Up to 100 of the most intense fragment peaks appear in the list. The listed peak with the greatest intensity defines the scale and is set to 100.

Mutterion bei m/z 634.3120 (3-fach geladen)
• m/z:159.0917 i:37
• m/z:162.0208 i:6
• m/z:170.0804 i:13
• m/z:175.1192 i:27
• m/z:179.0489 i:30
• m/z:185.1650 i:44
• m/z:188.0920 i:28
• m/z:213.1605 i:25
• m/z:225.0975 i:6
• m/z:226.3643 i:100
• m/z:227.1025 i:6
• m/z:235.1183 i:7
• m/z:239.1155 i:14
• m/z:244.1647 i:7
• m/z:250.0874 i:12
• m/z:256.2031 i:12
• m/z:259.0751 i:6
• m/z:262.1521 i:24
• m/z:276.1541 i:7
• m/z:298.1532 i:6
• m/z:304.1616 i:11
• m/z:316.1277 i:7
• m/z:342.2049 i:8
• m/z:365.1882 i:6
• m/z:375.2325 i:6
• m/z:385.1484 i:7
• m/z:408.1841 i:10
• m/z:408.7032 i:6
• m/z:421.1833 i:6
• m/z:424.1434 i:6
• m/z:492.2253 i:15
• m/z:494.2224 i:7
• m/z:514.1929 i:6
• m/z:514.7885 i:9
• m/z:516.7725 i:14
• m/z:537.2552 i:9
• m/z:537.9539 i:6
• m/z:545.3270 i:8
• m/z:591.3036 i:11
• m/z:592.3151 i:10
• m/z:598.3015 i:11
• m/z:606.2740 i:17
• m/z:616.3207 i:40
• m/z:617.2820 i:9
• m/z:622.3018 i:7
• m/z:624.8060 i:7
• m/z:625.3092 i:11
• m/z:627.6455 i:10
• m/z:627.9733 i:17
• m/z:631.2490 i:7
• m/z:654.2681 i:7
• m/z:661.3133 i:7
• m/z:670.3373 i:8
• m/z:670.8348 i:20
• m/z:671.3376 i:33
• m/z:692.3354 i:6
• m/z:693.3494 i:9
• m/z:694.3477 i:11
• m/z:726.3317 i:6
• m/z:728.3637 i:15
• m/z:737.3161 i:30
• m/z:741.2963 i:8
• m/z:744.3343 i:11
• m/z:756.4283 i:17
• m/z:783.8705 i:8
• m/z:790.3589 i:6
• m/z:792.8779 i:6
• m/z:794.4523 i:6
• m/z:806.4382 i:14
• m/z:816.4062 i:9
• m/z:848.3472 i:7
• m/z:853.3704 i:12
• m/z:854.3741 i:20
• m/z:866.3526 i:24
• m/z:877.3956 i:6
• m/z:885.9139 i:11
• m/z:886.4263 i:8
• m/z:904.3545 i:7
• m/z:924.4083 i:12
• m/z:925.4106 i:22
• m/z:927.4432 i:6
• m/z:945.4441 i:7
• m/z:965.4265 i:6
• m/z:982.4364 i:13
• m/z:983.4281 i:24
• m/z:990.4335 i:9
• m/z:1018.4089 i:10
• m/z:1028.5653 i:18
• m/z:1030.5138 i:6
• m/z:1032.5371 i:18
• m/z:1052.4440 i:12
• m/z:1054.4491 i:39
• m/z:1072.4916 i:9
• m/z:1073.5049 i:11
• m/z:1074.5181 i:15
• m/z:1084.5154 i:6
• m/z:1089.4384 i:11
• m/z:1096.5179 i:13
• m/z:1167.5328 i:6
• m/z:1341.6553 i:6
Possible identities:
#1 C[Carbamidomethyl]EHNLSKPEFNPTSIK	highly likely, 90%
Calculated mass: 1899.9149 Da | Precursor error: -0.4 ppm | Bonds covered: 6 of 15 | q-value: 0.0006 | Protein match: Dynactin subunit 4 (DCTN4, Q9UJW0) | Position in protein: 280-295
Peak assignments:
545.3270,y5
806.4382,y7
1032.5371,y9
516.7725,y9^2+
537.9539,y14^3+
654.2681,b5
741.2963,b6

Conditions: Species sampled: Homo sapiens. Experimental condition: strain: MCF7; material: cells; extract: pan-14-3-3 immunoprecipitation. Digestion: trypsin. Spectra were acquired by HCD fragmentation; the instrument was Orbitrap Exploris 480.